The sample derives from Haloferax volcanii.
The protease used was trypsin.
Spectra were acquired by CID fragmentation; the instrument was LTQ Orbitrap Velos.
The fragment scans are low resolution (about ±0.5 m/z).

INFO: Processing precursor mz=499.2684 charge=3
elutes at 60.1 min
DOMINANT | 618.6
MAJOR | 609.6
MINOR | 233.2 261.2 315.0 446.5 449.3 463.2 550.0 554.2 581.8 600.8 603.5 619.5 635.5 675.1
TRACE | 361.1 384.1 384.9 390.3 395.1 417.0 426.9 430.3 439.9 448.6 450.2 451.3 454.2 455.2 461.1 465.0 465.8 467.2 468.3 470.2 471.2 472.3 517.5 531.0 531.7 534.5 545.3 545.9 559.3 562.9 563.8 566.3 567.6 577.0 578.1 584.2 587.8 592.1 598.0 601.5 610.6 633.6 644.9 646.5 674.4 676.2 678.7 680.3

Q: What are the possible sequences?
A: FLEITSGDHHVLK
Reliability: probable

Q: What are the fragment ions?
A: 233.2 a(2), 261.2 b(2), 554.2 y(10) 2+, 609.6 y(11)-H2O 2+ or b(11)-H2O 2+, 618.6 y(11) 2+, 675.1 y(12) 2+